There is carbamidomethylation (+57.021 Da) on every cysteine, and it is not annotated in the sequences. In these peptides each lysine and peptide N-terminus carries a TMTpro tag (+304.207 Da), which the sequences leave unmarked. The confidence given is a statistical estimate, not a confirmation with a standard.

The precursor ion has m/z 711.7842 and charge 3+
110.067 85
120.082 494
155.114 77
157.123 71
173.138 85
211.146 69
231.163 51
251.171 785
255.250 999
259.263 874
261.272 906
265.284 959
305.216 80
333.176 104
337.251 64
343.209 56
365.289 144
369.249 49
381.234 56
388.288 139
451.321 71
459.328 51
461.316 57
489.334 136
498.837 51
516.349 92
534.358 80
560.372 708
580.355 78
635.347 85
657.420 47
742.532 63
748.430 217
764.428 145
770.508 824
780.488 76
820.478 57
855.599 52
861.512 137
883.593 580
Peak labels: 770.508 [b5] | 560.372 [b3] | 883.593 [b6] | 120.082 [immonium F] | 489.334 [b2] | 305.216 [intact tag] | 780.488 [internal FVTK] | 820.478 [y5] | 855.599 [a6] | 657.420 [b4]
ID: ALAPLLLAFVTKPNG
Probability: 0.70
Runners-up: none of these, probability 0.30

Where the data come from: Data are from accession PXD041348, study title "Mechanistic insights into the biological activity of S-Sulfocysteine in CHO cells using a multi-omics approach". The sample was prepared from Cricetulus griseus. Conditions of this sample: run type: fraction series; strain: CHO-K1 GS; material: cells; extract: tryptic peptides, high pH reversed-phase fraction; fraction: fraction 4. The digesting enzyme was trypsin. The experiment used timsTOF Pro as its mass spectrometer.